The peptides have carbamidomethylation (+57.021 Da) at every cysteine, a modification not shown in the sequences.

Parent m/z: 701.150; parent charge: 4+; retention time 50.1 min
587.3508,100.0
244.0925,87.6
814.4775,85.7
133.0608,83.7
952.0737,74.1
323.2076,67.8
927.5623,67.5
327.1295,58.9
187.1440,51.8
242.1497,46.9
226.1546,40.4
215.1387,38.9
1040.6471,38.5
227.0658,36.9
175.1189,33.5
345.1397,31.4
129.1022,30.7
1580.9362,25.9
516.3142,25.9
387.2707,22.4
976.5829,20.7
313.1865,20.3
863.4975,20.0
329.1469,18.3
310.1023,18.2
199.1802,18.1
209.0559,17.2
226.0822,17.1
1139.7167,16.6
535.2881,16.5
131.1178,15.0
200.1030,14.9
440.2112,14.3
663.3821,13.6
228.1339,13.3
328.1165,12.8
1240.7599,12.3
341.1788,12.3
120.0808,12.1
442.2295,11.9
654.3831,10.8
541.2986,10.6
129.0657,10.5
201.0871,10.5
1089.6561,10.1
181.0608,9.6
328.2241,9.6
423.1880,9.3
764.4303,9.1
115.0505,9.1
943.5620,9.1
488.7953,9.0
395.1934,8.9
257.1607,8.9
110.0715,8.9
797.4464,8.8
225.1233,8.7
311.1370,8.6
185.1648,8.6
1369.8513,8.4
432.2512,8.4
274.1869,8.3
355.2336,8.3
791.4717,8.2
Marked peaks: 175.1189: y1 +R | 274.1869: y2 +V | 387.2707: y3 +I | 516.3142: y4 +E | 587.3508: y5 +A | 814.4775: y7 +NI | 927.5623: y8 +L | 1040.6471: y9 +I | 1139.7167: y10 +V | 1240.7599: y11 +T | 1580.9362: y14 +PDK | 952.0737: y17^2+ +PPK | 244.0925: b2 +DQ | 345.1397: b3 +T | 257.1607: y2-17 | 797.4464: y7-17 | 943.5620: y17-17^2+ | 226.0822: b2-18 | 227.0658: b2-17 | 327.1295: b3-18 | 328.1165: b3-17 | 440.2112: b4-18 | 187.1440: int TL-28 | 200.1030: int QA | 201.0871: int AE | 215.1387: int TL | 226.1546: int PK | 228.1339: int LN | 242.1497: int LQ | 311.1370: int QAE-18 | 313.1865: int LQA | 323.2076: int PPK | 328.2241: int TLL | 329.1469: int QAE | 341.1788: int KPD | 355.2336: int LLQ | 395.1934: int AEPP | 442.2295: int LQAE | 535.2881: int PPKPD | 541.2986: int PDKTV | 654.3831: int PDKTVI | 663.3821: int PPKPDK
Top candidate: DQTLLQAEPPKPDKTVILNIAEIVR 99%
Chemical formula: C125H213N33O39
Calculated mass: 2800.5698 Da
Cleavages seen: 14 of 24
Order not shown by the fragments: D1-Q2, L4-E8, P9-K11, P12-K14, N19-I20

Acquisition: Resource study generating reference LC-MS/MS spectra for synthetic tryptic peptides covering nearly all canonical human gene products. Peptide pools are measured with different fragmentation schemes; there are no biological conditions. Note that fragmentation was by HCD. Material: synthetic peptides.